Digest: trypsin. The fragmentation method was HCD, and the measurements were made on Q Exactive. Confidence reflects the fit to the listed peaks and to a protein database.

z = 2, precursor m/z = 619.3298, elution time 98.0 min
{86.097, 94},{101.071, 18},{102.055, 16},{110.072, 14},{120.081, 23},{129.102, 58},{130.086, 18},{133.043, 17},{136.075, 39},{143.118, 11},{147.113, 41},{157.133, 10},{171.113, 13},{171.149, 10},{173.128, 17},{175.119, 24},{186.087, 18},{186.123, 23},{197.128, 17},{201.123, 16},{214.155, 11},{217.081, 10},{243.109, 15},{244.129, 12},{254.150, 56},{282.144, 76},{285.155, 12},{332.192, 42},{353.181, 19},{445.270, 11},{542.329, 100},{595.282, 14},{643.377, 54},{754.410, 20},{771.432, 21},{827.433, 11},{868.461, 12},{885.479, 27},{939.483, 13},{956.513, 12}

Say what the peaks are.
86.10: imm. L/I | 101.07: imm. Q | 129.10: y1-H2O | 130.09: y1-NH3 | 143.12: internal AV-CO | 147.11: y1 | 171.11: internal AV | 186.09: internal AN | 243.11: internal NQ | 254.15: a3 | 282.14: b3 | 285.16: internal VAN | 332.19: y3 | 353.18: b4 | 542.33: y5 | 595.28: b6 | 643.38: y6 | 754.41: y7-NH3 | 771.43: y7 | 885.48: y8 | 939.48: y9-NH3 | 956.51: y9

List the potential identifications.
* [Gln->pyro-Glu]-QAVANQTPLGQK: secure

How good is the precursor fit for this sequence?
Using the theoretical m/z of 619.3304, one obtains an error of -1.0 ppm.

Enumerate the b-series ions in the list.
b3, b4 and b6.